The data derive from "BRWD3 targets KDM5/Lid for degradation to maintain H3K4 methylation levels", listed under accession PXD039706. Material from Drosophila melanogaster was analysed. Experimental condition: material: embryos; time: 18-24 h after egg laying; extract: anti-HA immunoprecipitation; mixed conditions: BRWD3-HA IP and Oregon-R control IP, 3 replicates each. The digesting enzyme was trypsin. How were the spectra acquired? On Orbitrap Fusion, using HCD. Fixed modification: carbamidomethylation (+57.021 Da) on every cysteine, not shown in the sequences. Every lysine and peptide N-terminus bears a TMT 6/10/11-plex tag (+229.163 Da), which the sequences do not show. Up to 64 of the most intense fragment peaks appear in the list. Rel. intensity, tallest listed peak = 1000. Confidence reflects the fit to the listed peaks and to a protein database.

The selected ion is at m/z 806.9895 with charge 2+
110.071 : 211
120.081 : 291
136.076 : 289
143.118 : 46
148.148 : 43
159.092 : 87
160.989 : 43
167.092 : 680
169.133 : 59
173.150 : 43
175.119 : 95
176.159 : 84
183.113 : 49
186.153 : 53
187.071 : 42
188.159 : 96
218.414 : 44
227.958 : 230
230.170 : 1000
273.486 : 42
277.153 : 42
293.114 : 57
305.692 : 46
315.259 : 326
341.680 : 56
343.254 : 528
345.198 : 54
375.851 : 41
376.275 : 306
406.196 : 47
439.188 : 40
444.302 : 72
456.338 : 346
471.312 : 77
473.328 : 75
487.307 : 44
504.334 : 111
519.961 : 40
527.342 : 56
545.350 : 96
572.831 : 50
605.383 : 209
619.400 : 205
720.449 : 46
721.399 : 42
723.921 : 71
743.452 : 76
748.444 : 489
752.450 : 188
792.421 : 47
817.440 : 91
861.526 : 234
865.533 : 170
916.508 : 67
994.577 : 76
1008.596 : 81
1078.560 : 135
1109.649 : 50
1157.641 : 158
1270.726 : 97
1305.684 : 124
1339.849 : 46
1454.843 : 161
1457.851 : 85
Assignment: LLYEIFTQK, firm, 99%
Modifications: only the fixed ones
Chemical formula: C72[13C]8H127N13[15N]2O19
Matched intensity: 60%
Backbone bonds with an ion: 8 of 8
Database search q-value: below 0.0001
Observed mass: 1611.964 Da
Residues whose order the peaks leave open: none
Fragment matches:
110.071 : 211 "?"
120.081 : 291 "immonium F"
136.076 : 289 "immonium Y"
143.118 : 46 "?"
148.148 : 43 "?"
159.092 : 87 "?"
160.989 : 43 "?"
167.092 : 680 "?"
169.133 : 59 "?"
173.150 : 43 "?"
175.119 : 95 "?"
176.159 : 84 "?"
183.113 : 49 "?"
186.153 : 53 "?"
187.071 : 42 "?"
188.159 : 96 "?"
218.414 : 44 "?"
227.958 : 230 "?"
230.170 : 1000 "tag ion"
273.486 : 42 "?"
277.153 : 42 "int. LY"
293.114 : 57 "int. YE"
305.692 : 46 "?"
315.259 : 326 "a1"
341.680 : 56 "?"
343.254 : 528 "b1"
345.198 : 54 "?"
375.851 : 41 "?"
376.275 : 306 "y1"
406.196 : 47 "int. LYE"
439.188 : 40 "?"
444.302 : 72 "?"
456.338 : 346 "b2"
471.312 : 77 "?"
473.328 : 75 "?"
487.307 : 44 "y2-NH3"
504.334 : 111 "y2"
519.961 : 40 "?"
527.342 : 56 "?"
545.350 : 96 "?"
572.831 : 50 "?"
605.383 : 209 "y3"
619.400 : 205 "b3"
720.449 : 46 "a4"
721.399 : 42 "?"
723.921 : 71 "?"
743.452 : 76 "?"
748.444 : 489 "b4"
752.450 : 188 "y4"
792.421 : 47 "?"
817.440 : 91 "?"
861.526 : 234 "b5"
865.533 : 170 "y5"
916.508 : 67 "?"
994.577 : 76 "y6"
1008.596 : 81 "b6"
1078.560 : 135 "?"
1109.649 : 50 "b7"
1157.641 : 158 "y7"
1270.726 : 97 "y8"
1305.684 : 124 "?"
1339.849 : 46 "?"
1454.843 : 161 "?"
1457.851 : 85 "?"